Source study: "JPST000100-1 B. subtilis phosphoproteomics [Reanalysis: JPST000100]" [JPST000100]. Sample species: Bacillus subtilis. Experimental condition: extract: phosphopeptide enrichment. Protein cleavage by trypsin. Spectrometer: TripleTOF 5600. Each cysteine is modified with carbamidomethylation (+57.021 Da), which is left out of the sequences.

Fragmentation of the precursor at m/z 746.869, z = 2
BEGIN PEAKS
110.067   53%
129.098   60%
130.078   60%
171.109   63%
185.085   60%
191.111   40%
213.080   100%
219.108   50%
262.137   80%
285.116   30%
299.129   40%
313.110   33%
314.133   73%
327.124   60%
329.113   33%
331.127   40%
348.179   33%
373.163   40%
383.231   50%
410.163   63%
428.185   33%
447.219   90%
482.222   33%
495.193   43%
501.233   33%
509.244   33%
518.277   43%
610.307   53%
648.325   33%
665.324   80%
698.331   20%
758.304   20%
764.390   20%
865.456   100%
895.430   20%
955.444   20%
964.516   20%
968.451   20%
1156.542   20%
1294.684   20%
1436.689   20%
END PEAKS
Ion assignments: 262.137 y2 +DK; 447.219 y4 +GQ; 665.324 y6 +FA; 764.390 y7 +V; 865.456 y8 +T; 964.516 y9 +V; 314.133 b3 +TPD; 428.185 b4 +N; 501.233 y5-NH3; 410.163 b4-H2O
What it could be:
#1 TPDNTVTVFAGQDK (0.99)
Molecular formula: C64H101N17O24 | Monoisotopic mass: 1491.7205 Da | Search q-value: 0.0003 | Residues the ladder does not order: T1-D3, F9-A10, G11-Q12, D13-K14